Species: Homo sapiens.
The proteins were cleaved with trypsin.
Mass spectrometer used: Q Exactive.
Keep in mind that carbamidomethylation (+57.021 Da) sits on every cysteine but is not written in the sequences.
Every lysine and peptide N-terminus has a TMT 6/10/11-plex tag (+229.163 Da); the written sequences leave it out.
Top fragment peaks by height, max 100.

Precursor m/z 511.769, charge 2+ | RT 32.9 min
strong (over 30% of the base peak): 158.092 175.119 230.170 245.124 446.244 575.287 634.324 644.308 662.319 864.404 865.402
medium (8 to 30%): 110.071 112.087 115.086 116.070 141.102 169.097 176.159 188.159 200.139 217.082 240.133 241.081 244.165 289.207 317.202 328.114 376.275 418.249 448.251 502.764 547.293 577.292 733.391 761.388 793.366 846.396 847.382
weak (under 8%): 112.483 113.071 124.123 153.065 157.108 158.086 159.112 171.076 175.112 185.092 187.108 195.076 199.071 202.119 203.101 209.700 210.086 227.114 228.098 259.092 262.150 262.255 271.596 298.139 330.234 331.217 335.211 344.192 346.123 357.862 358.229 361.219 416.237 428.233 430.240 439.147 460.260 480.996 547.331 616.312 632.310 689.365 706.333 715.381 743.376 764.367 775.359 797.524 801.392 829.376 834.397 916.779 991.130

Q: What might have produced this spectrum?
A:
* SEESVSR: 0.99

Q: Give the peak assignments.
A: 112.087 -> imm R-NH3; 157.108 -> y(1)-H2O; 158.092 -> y(1)-NH3; 159.112 -> internal SV-CO; 169.097 -> internal SV-H2O; 175.119 -> y(1); 187.108 -> internal SV; 199.071 -> internal ES-H2O; 217.082 -> internal ES; 230.170 -> cleaved tag; 241.081 -> internal EE-H2O; 245.124 -> y(2)-NH3; 259.092 -> internal EE; 262.150 -> y(2); 289.207 -> a(1); 317.202 -> b(1); 328.114 -> internal EES-H2O; 344.192 -> y(3)-NH3; 346.123 -> internal EES; 361.219 -> y(3); 418.249 -> a(2); 428.233 -> b(2)-H2O; 430.240 -> y(4)-H2O; 446.244 -> b(2); 448.251 -> y(4); 502.764 -> precursor-H2O 2+; 547.293 -> a(3); 575.287 -> b(3); 577.292 -> y(5); 634.324 -> a(4); 644.308 -> b(4)-H2O; 662.319 -> b(4); 706.333 -> y(6); 733.391 -> a(5); 743.376 -> b(5)-H2O; 761.388 -> b(5)

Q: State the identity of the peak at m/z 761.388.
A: Peak at m/z 761.388, assigned b(5): the first 5 residues (SEESV), charge 1+.

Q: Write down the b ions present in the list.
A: b1, b2, b3, b4 and b5.